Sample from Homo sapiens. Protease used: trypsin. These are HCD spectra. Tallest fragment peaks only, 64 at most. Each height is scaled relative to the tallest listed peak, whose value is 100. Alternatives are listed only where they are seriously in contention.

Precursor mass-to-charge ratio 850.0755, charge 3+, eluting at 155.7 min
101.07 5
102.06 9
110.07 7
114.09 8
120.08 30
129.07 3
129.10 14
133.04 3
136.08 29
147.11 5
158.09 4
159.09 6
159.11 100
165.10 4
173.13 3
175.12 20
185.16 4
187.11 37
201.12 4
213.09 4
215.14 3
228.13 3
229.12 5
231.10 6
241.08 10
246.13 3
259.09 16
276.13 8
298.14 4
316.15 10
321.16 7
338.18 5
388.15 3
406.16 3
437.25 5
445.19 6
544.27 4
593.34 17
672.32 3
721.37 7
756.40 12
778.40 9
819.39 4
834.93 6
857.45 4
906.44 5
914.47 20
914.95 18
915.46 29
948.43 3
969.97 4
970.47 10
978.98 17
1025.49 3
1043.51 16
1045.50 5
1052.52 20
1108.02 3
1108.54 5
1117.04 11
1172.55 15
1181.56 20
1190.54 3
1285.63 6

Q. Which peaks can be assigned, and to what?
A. 175.12 (y1 +R), 338.18 (y2 +Y), 437.25 (y3 +V), 593.34 (y5 +GV), 756.40 (y6 +Y), 857.45 (y7 +T), 914.47 (y8 +G), 1043.51 (y9 +E), 1172.55 (y10 +E), 1285.63 (y11 +I), 721.37 (y12++ +R), 778.40 (y13++ +N), 834.93 (y14++ +L), 914.95 (y15++ +C[Carbamidomethyl]), 978.98 (y16++ +Q), 1052.52 (y17++ +F), 1117.04 (y18++ +E), 1181.56 (y19++ +E), 187.11 (b2 +SV), 316.15 (b3 +E), 445.19 (b4 +E), 158.09 (y1-NH3), 321.16 (y2-NH3), 1025.49 (y9-H2O), 906.44 (y15-NH3++), 969.97 (y16-H2O++), 970.47 (y16-NH3++), 1108.02 (y18-H2O++), 1108.54 (y18-NH3++), 298.14 (b3-H2O), 159.11 (a2), 201.12 (int(VE-CO)), 228.13 (int(LN)), 229.12 (int(VE)), 231.10 (int(EE-CO)), 241.08 (int(EE-H2O)), 259.09 (int(EE)), 276.13 (int(FQ)), 388.15 (int(EEF-H2O)), 406.16 (int(EEF)), 544.27 (int(C[Carbamidomethyl]LNR)), 101.07 (immonium Q), 102.06 (immonium E), 120.08 (immonium F), 133.04 (immonium C(cam)), 136.08 (immonium Y), 915.46 (y15++ iso1)

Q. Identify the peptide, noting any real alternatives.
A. {"SVEEFQC[Carbamidomethyl]LNRIEEGTYGVVYR": "99%"}

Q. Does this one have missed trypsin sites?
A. After R10; 1 in total.

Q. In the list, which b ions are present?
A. b2, b3 and b4.

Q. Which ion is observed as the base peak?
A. mz=159.11; ion=a2; description=the first 2 residues (SV), charge 1+, minus CO

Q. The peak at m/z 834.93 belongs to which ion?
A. Assignment for m/z 834.93: y14++, i.e. the last 14 residues (LNRIEEGTYGVVYR), charge 2+.